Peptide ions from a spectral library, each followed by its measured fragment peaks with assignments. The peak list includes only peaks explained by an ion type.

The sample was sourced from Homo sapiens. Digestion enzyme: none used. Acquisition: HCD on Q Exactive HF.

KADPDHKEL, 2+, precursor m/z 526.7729
* 84.045 8.2 "E-H2O immonium"
* 84.082 100.0 "K-NH3 immonium"
* 86.097 20.4 "L/I immonium"
* 101.108 9.9 "a1"
* 102.055 11.3 "E immonium"
* 110.072 28.8 "H immonium"
* 200.140 21.6 "b2"
* 243.134 38.2 "y2-H2O"
* 297.156 9.1 "b3-H2O"
* 298.141 19.6 "b3-NH3"
* 315.167 59.7 "b3"
* 350.146 9.8 "internal PDH"
* 369.694 9.3 "y6²⁺"
* 388.192 8.6 "b7-NH3²⁺"
* 389.241 14.4 "y3"
* 396.704 24.0 "b7²⁺"
* 461.225 38.7 "b8²⁺"
* 478.241 25.9 "internal PDHK"
* 517.767 10.3 "p-H2O²⁺"
* 607.285 17.9 "internal PDHKE"
* 664.304 30.1 "b6"
* 738.379 52.8 "y6"
* 792.403 16.5 "b7"
* 853.410 10.3 "y7"
Confidence: probable, 95%

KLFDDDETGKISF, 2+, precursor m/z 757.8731
* 120.081 57.1 "F immonium"
* 166.087 30.3 "y1"
* 224.176 17.1 "b2-H2O"
* 225.160 16.2 "b2-NH3"
* 242.187 53.2 "b2"
* 253.119 86.4 "y2"
* 287.171 31.6 "internal TGK"
* 371.244 12.2 "b3-H2O"
* 389.254 27.4 "b3"
* 504.283 30.8 "b4"
* 551.320 18.4 "y5"
* 575.276 17.3 "b10²⁺"
* 619.307 20.6 "b5"
* 622.810 27.1 "b11-H2O²⁺"
* 631.818 54.0 "b11²⁺"
* 652.367 17.2 "y6"
* 675.333 47.2 "b12²⁺"
* 734.337 13.4 "b6"
* 863.378 24.1 "b7"
* 946.415 14.7 "b8-H2O"
* 964.427 45.3 "b8"
* 1003.435 28.7 "b9-H2O"
* 1021.449 100.0 "b9"
* 1126.487 15.6 "y10"
* 1149.546 67.7 "b10"
* 1273.564 34.0 "y11"
* 1386.640 13.6 "y12"
Confidence: secure, 99%

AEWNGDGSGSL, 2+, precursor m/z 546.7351
* 84.045 5.5 "E-H2O immonium"
* 86.097 93.0 "L/I immonium"
* 102.055 13.1 "E immonium"
* 117.066 5.3 "internal GS-CO"
* 132.102 100.0 "y1"
* 145.061 11.8 "internal GS"
* 159.092 61.3 "W immonium"
* 173.092 50.7 "a2"
* 201.087 44.6 "b2"
* 201.124 16.9 "y2-H2O"
* 219.134 47.1 "y2"
* 258.145 12.0 "y3-H2O"
* 276.155 5.6 "y3"
* 287.099 3.1 "internal NGD"
* 289.115 6.3 "internal GSGS"
* 301.130 15.3 "internal WN"
* 358.149 3.5 "internal WNG"
* 387.168 7.3 "b3"
* 402.199 7.2 "y5-H2O"
* 420.209 4.5 "y5"
* 473.179 5.7 "internal WNGD"
* 501.209 5.1 "b4"
* 574.248 4.9 "y7-H2O"
* 656.235 4.6 "b6-NH3"
* 673.256 3.4 "b6"
Confidence: secure, 99%

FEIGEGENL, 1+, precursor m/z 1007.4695
* 86.097 32.3 "L/I immonium"
* 102.056 6.4 "E immonium"
* 120.081 42.0 "F immonium"
* 244.093 24.2 "internal GEG"
* 246.145 26.9 "y2"
* 249.124 19.9 "a2"
* 277.119 100.0 "b2"
* 298.104 7.1 "internal EGE-H2O"
* 300.156 26.8 "internal EIG"
* 301.114 21.9 "internal GEN"
* 316.114 11.0 "internal EGE"
* 357.177 9.6 "y3-H2O"
* 373.136 22.8 "internal GEGE"
* 390.203 13.7 "b3"
* 414.198 6.8 "y4-H2O"
* 415.182 6.3 "y4-NH3"
* 419.229 8.2 "a4"
* 432.211 6.2 "y4"
* 447.224 8.3 "b4"
* 548.272 9.7 "a5"
* 576.268 8.5 "b5"
* 600.264 13.9 "y6-H2O"
* 601.248 16.5 "y6-NH3"
* 618.274 17.4 "y6"
* 633.289 5.3 "b6"
* 713.347 5.4 "y7-H2O"
* 731.359 15.0 "y7"
* 762.333 6.2 "b7"
Confidence: secure, 99%

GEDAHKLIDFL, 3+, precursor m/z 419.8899
* 102.055 12.6 "E immonium"
* 110.072 12.8 "H immonium"
* 120.081 100.0 "F immonium"
* 132.102 80.4 "y1"
* 159.077 47.8 "a2"
* 187.072 30.7 "b2"
* 199.181 7.5 "internal LI-CO"
* 209.103 3.1 "internal AH"
* 227.176 4.9 "internal LI"
* 229.119 3.1 "internal ID"
* 235.108 20.1 "internal DF-CO"
* 263.103 4.3 "internal DF"
* 266.161 3.0 "internal HK"
* 279.171 5.0 "y2"
* 302.099 10.0 "b3"
* 324.130 5.9 "internal DAH"
* 376.190 6.7 "b7²⁺"
* 481.241 3.0 "b9-H2O²⁺"
* 482.201 4.7 "a5"
* 490.247 4.4 "b9²⁺"
* 510.194 6.3 "b5"
* 638.289 6.1 "b6"
* 751.376 8.1 "b7"
* 864.454 4.6 "b8"
Confidence: secure, 99%